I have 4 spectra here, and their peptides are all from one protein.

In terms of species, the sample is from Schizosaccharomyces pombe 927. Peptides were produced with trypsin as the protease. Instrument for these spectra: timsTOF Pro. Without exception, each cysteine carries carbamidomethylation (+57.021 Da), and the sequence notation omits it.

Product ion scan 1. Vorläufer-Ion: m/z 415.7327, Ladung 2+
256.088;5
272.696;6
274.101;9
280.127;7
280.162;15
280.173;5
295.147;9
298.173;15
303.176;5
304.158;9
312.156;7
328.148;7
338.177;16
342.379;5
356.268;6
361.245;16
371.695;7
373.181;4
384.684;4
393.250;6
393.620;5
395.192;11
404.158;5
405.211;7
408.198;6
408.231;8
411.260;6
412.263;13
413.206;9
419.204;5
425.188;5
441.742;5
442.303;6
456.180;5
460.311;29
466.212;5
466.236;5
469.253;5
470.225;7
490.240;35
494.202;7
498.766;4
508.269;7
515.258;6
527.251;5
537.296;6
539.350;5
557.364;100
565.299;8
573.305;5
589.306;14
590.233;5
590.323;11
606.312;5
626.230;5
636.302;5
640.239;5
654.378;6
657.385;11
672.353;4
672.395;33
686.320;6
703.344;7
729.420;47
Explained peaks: y3 at 361.245, y4 at 460.311, y5 at 557.364, y6 at 672.395, y7 at 729.420, b3 at 274.101, b5 at 470.225, y4-H2O at 442.303, y5-H2O at 539.350, y6-H2O at 654.378, b3-H2O at 256.088, int DPV at 312.156, int PVTL at 411.260, int DPVT at 413.206
Rank 1: TGDPVTLK
Certainty: 0.99
Other candidates: none close

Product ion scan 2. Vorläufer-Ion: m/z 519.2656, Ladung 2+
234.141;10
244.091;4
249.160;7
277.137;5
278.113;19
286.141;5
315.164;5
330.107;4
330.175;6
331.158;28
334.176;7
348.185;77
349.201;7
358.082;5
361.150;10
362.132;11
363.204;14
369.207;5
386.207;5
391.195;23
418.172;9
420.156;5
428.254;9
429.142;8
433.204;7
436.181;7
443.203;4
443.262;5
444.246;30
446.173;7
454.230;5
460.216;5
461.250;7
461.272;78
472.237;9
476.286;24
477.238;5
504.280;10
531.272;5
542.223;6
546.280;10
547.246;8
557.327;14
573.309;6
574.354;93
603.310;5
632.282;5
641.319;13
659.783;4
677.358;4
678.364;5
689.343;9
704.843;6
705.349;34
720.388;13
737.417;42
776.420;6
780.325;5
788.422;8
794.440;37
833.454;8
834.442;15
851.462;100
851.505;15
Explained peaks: y2 at 234.141, y3 at 348.185, y4 at 461.272, y5 at 574.354, y6 at 737.417, y6^2 at 369.207, y7 at 794.440, y8 at 851.462, b3 at 244.091, y3-H2O at 330.175, y3-NH3 at 331.158, y4-H2O at 443.262, y4-NH3 at 444.246, y5-NH3 at 557.327, y6-NH3 at 720.388, y7-H2O at 776.420, y8-H2O at 833.454, y8-NH3 at 834.442, b5-H2O at 446.173, int GGY at 278.113, int LNS at 315.164, int GYL at 334.176, int GGYL at 391.195, int YLLN at 504.280
Rank 1: GEGGYLLNSK
Certainty: 0.99
Other candidates: none close

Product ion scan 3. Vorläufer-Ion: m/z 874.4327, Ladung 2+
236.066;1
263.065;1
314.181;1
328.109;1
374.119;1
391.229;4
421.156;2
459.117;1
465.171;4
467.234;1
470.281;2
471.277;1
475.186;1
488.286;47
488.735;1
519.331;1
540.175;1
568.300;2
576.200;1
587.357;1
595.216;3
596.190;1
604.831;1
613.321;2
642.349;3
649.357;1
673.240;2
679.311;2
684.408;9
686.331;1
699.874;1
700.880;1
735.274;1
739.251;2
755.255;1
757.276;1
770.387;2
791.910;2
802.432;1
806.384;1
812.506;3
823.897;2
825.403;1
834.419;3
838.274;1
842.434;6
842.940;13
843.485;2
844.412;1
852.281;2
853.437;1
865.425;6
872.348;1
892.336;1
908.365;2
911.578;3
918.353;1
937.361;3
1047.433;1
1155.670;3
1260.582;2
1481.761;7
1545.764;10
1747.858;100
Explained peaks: y3 at 391.229, y4 at 488.286, y5 at 587.357, y6 at 684.408, y7 at 812.506, y8 at 911.578, y11^2 at 642.349, y12^2 at 699.874, y13 at 1545.764, y14^2 at 823.897, b4 at 465.171, b11 at 1260.582, b12^2 at 679.311, y13-CH4SO at 1481.761, y14-CH4SO^2 at 791.910, b5-H2O at 576.200, b8-H2O at 918.353, b9-NH3 at 1047.433, parent-CH4SO^2 at 842.434, parent-H2O^2 at 865.425, parent at 1747.858
Rank 1: TTM(+15.99)DENEVKPVPPFK
Certainty: 0.99
Other candidates: none close

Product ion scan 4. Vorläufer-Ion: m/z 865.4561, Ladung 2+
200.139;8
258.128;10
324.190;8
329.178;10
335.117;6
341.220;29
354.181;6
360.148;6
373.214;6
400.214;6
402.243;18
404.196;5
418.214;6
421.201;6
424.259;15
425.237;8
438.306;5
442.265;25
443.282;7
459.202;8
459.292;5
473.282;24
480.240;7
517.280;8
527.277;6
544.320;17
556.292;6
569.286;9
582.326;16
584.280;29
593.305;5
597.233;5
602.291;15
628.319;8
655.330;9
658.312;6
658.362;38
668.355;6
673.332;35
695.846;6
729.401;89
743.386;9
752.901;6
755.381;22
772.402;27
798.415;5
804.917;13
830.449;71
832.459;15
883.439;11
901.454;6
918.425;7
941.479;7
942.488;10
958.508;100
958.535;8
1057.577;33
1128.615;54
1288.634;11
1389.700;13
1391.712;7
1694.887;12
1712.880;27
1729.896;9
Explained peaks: y3 at 402.243, y4 at 473.282, y5 at 544.320, y6 at 658.362, y7 at 729.401, y8 at 830.449, y9 at 958.508, y10 at 1057.577, y11 at 1128.615, y12 at 1288.634, y13 at 1389.700, b3 at 341.220, b4 at 442.265, b5 at 602.291, b6 at 673.332, b7 at 772.402, y9-NH3 at 941.479, y11-NH3^2 at 556.292, y14-NH3^2 at 743.386, b3-NH3 at 324.190, b4-H2O at 424.259, b4-NH3 at 425.237, b5-H2O at 584.280, b6-H2O at 655.330, b7-NH3 at 755.381, b8-NH3 at 883.439, a2 at 200.139, parent at 1729.896, int CAVQ at 459.202
Rank 1: NLLTCAVQTANAALNR
Certainty: 0.99
Other candidates: none close

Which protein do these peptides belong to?
Probable succinate dehydrogenase [ubiquinone] flavoprotein subunit, mitochondrial (sdh1, Q9UTJ7).

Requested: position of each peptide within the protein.
GEGGYLLNSK (306-315), NLLTCAVQTANAALNR (564-579), TGDPVTLK (610-617), TTMDENEVKPVPPFK (624-638).

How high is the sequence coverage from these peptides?
49 of 641 residues; coverage 8%.